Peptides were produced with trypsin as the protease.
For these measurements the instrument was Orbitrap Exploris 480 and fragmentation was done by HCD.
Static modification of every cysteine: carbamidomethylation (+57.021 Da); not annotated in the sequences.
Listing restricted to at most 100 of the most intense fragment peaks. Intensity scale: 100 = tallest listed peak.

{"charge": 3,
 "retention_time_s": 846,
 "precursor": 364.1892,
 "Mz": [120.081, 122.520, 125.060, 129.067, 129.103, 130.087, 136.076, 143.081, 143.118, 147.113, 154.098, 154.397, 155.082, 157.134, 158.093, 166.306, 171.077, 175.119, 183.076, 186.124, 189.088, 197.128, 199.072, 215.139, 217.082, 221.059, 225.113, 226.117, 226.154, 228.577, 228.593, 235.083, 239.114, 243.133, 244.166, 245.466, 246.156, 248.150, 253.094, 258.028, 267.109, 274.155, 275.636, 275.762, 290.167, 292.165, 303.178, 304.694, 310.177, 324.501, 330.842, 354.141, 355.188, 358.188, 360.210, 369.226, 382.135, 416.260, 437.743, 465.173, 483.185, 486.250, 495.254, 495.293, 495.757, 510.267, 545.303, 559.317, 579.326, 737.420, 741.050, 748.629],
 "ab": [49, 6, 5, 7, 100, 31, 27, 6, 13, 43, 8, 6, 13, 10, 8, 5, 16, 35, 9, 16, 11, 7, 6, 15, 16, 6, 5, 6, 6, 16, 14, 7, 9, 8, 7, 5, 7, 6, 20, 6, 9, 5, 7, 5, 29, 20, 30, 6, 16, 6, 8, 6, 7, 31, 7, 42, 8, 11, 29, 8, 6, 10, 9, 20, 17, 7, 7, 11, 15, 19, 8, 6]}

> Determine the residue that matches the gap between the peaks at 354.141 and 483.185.
The spacing of 129.044 matches glutamate (E), whose residue mass is 129.043.

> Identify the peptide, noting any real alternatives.
TDHELGKYK
Confidence: 99%

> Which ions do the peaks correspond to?
129.103 = y1-H2O; 130.087 = y1-NH3; 136.076 = immonium Y; 147.113 = y1; 189.088 = a2; 199.072 = b2-H2O; 217.082 = b2; 248.150 = y4++; 292.165 = y2-H2O; 304.694 = y5++; 310.177 = y2; 354.141 = b3; 358.188 = parent-H2O+++; 360.210 = y6-H2O++; 382.135 = DHE internal; 437.743 = y7++; 465.173 = b4-H2O; 483.185 = b4; 486.250 = y8-H2O++; 495.254 = y8++; 495.293 = y4; 737.420 = y6

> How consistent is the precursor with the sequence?
Using the theoretical m/z of 364.1891, one obtains an error of +0.3 ppm.

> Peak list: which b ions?
b2, b3 and b4.